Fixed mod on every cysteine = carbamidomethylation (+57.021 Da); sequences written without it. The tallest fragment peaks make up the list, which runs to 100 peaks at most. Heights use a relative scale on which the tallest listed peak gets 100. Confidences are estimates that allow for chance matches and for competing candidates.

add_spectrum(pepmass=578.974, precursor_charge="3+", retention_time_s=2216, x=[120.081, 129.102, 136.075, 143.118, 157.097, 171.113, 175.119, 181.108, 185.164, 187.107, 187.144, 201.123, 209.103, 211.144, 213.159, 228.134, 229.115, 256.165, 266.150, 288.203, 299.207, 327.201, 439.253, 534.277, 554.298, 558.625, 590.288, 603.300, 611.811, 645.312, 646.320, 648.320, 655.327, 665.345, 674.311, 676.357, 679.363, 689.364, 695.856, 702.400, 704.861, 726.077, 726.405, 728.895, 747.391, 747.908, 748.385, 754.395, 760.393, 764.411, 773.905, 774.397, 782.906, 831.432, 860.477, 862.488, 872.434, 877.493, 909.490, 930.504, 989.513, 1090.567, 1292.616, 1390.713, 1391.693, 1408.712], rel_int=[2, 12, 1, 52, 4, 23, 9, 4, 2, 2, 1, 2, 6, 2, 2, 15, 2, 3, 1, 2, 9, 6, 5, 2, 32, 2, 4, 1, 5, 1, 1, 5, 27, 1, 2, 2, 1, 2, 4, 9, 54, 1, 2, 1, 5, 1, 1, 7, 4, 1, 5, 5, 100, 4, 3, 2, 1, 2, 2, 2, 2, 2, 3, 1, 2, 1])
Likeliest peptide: AVGVVSDTELVNGYRR - 0.99
Molecular formula: C74H123N23O25; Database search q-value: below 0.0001; Measured neutral mass: 1733.900 Da; Residues whose order the peaks leave open: A1-V2, T8-E9, N12-R15
Assigned peaks: y1 (175.119), y5 (665.345), y6 (764.411), y7 (877.493), y7^2 (439.253), y9^2 (554.298), y10^2 (611.811), y11^2 (655.327), y12 (1408.712), y12^2 (704.861), y13^2 (754.395), y14^2 (782.906), b2 (171.113), b3 (228.134), b4 (327.201), y4-17 (534.277), y5-17 (648.320), y6-17 (747.391), y7-17 (860.477), y8-17 (989.513), y9-17 (1090.567), y10-17^2 (603.300), y11-17 (1292.616), y11-18^2 (646.320), y12-18 (1390.713), y12-17 (1391.693), y12-18^2 (695.856), y14-18^2 (773.905), y14-17^2 (774.397), a2 (143.118), a4 (299.207), int VG-28 (129.102), int VG (157.097), int LV-28 (185.164), int VS (187.107), int LV (213.159), int VGV (256.165), Imm-Y (136.075)

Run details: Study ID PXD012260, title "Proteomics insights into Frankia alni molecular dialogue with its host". Species sampled: Frankia alni ACN14a. For digestion, trypsin was used. Instrument used: Q Exactive.